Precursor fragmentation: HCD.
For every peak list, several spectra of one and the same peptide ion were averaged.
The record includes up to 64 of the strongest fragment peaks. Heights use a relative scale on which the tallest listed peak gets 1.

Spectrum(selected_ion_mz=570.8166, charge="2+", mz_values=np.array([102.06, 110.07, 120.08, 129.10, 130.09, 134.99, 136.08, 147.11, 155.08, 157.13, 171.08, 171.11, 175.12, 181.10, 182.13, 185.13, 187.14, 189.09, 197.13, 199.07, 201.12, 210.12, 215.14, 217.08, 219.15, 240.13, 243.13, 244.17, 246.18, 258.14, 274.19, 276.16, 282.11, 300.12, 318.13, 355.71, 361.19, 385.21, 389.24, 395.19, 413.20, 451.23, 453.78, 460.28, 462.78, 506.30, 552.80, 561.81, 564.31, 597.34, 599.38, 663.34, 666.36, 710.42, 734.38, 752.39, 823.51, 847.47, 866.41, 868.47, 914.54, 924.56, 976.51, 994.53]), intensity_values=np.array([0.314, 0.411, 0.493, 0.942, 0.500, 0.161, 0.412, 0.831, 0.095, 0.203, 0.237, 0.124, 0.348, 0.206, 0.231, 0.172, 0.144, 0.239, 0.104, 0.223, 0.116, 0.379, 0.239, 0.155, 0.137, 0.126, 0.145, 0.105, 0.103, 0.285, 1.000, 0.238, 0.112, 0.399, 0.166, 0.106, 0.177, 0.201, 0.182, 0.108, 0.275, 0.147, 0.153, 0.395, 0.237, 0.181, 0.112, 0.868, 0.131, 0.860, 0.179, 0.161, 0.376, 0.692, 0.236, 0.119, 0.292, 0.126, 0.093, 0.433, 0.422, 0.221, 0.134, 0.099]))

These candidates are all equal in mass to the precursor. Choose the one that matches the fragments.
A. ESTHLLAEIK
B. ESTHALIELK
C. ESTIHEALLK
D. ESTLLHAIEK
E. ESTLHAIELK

(D)
Tally of matched b and y ions: 11 for A, 10 for B, 10 for C, 15 for D and 12 for E.

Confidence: 99%
Assignments:
- 129.10: y(1)-H2O
- 561.81: parent-H2O++
- 597.34: y(5)
- 147.11: y(1)
- 710.42: y(6)
- 130.09: y(1)-NH3
- 110.07: immonium H
- 300.12: b(3)-H2O
- 460.28: y(4)
- 102.06: a(1)
- 823.51: y(7)
- 258.14: y(2)-H2O
- 413.20: b(4)-H2O
- 215.14: internal TL
- 189.09: a(2)
- 276.16: y(2)
- 462.78: y(8)++
- 734.38: b(7)-H2O
- 199.07: b(2)-H2O
- 924.56: y(8)
- 157.13: internal AI-CO
- 389.24: y(3)
- 506.30: y(9)++
- 185.13: internal AI
- 318.13: b(3)
- 663.34: b(6)-H2O
- 217.08: b(2)
- 453.78: y(8)-H2O++
- 451.23: internal HAIE
- 243.13: internal IE
- 187.14: internal TL-CO
- 976.51: b(9)-H2O
- 847.47: b(8)-H2O
- 752.39: b(7)
- 355.71: y(6)++
- 197.13: internal TL-H2O
- 994.53: b(9)